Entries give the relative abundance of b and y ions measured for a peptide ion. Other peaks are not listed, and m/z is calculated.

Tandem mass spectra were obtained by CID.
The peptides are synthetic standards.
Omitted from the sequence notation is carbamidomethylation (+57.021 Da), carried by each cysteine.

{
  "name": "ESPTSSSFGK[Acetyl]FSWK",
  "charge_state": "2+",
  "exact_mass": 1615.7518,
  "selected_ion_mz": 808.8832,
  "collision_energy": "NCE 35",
  "moz": [333.192, 420.224, 502.214, 525.741, 567.293, 589.246, 601.796, 642.791, 652.320, 676.278, 700.846, 735.830, 737.398, 744.362, 794.420, 880.368, 941.488, 1028.520, 1050.474, 1115.552, 1197.542, 1202.584, 1284.574, 1303.632, 1400.684, 1470.654],
  "relInt": [4, 14, 1, 2, 27, 4, 1, 5, 2, 3, 100, 5, 5, 8, 26, 2, 14, 19, 7, 18, 4, 9, 4, 2, 1, 4],
  "label": ["y2", "y3", "b5", "b10^2", "y4", "b6", "y10^2", "b12^2", "y11^2", "b7", "y12^2", "b13^2", "y5", "y13^2", "y6", "b9", "y7", "y8", "b10", "y9", "b11", "y10", "b12", "y11", "y12", "b13"]
}

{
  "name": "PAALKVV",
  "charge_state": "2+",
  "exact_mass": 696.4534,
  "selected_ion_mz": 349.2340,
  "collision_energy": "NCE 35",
  "moz": [118.086, 169.097, 217.155, 240.134, 241.160, 290.694, 353.218, 458.334, 481.313, 529.371, 580.382, 600.408],
  "relInt": [12, 48, 33, 22, 3, 99, 12, 13, 34, 100, 27, 42],
  "label": ["y1", "b2", "y2", "b3", "b5^2", "b6^2", "b4", "y4", "b5", "y5", "b6", "y6"]
}

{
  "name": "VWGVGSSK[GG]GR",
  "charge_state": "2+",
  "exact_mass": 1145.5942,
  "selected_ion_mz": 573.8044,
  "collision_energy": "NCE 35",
  "moz": [232.140, 286.155, 324.675, 343.176, 353.186, 402.720, 431.230, 442.245, 458.238, 474.278, 486.749, 499.266, 524.270, 561.310, 586.298, 648.342, 673.330, 705.364, 804.432, 861.454, 915.468, 972.490],
  "relInt": [5, 37, 2, 30, 3, 3, 20, 22, 1, 8, 1, 8, 34, 13, 1, 18, 2, 99, 13, 100, 4, 2],
  "label": ["y2", "b2", "y5^2", "b3", "y6^2", "y7^2", "y8^2", "b4", "b8^2", "y3", "b9^2", "b5", "y9^2", "y4", "b6", "y5", "b7", "y6", "y7", "y8", "b8", "b9"]
}

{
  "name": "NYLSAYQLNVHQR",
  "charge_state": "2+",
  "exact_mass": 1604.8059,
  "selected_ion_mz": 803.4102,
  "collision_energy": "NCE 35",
  "moz": [278.114, 303.178, 391.198, 440.236, 447.749, 478.230, 529.281, 539.305, 549.267, 564.799, 608.315, 652.325, 653.348, 664.857, 712.330, 716.354, 746.389, 766.432, 840.389, 894.490, 953.473, 1057.554, 1067.516, 1128.591, 1166.584, 1215.623, 1303.643, 1328.707, 1431.702],
  "relInt": [15, 19, 40, 69, 1, 7, 5, 33, 8, 5, 44, 3, 79, 89, 12, 3, 21, 73, 8, 85, 14, 90, 8, 55, 34, 100, 32, 18, 14],
  "label": ["b2", "y2", "b3", "y3", "y7^2", "b4", "y8^2", "y4", "b5", "y9^2", "y10^2", "b11^2", "y5", "y11^2", "b6", "b12^2", "y12^2", "y6", "b7", "y7", "b8", "y8", "b9", "y9", "b10", "y10", "b11", "y11", "b12"]
}

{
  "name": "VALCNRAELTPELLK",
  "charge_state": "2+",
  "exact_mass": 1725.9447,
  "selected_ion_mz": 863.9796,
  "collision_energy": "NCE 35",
  "moz": [260.197, 373.281, 471.779, 502.324, 514.271, 564.795, 599.376, 613.322, 642.370, 677.843, 700.424, 714.372, 722.385, 734.385, 778.927, 785.409, 790.927, 813.508, 814.445, 914.451, 942.551, 1013.588, 1027.535, 1128.583, 1169.689, 1283.732, 1354.678, 1443.762, 1467.762, 1580.846],
  "relInt": [3, 9, 3, 1, 1, 3, 41, 3, 2, 13, 12, 6, 3, 9, 8, 5, 4, 13, 7, 29, 3, 5, 33, 100, 1, 2, 28, 2, 26, 20],
  "label": ["y2", "y3", "y8^2", "y4", "b9^2", "b10^2", "y5", "b11^2", "y11^2", "b12^2", "y6", "b6", "y12^2", "b13^2", "y13^2", "b7", "b14^2", "y7", "y14^2", "b8", "y8", "y9", "b9", "b10", "y10", "y11", "b12", "y12", "b13", "b14"]
}

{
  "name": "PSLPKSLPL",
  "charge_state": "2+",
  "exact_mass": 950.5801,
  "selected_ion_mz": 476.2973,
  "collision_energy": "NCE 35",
  "moz": [185.092, 229.155, 298.176, 342.239, 384.255, 395.229, 410.750, 427.771, 523.324, 557.366, 610.356, 654.419, 723.440, 767.503, 820.493, 854.535],
  "relInt": [14, 59, 16, 4, 4, 2, 27, 1, 5, 2, 3, 100, 66, 29, 2, 13],
  "label": ["b2", "y2", "b3", "y3", "y7^2", "b4", "b8^2", "y8^2", "b5", "y5", "b6", "y6", "b7", "y7", "b8", "y8"]
}

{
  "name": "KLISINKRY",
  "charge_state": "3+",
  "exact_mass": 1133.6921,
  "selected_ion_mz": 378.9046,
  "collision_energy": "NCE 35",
  "moz": [290.664, 390.722, 447.264, 466.277, 477.316, 503.806, 580.320],
  "relInt": [6, 11, 67, 6, 11, 100, 6],
  "label": ["y4^2", "y6^2", "y7^2", "y3", "b8^2", "y8^2", "y4"]
}

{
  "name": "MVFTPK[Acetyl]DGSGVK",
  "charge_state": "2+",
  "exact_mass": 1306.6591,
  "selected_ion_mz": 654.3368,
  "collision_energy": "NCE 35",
  "moz": [231.116, 378.185, 415.224, 447.256, 465.748, 479.232, 539.282, 562.283, 576.285, 588.817, 732.389, 746.391, 829.441, 861.417, 930.489, 1005.471, 1077.557, 1161.561, 1176.626],
  "relInt": [15, 17, 26, 4, 7, 28, 52, 5, 1, 4, 3, 3, 100, 3, 54, 1, 48, 6, 1],
  "label": ["b2", "b3", "y8^2", "y5", "y9^2", "b4", "y10^2", "y6", "b5", "y11^2", "y7", "b6", "y8", "b7", "y9", "b9", "y10", "b11", "y11"]
}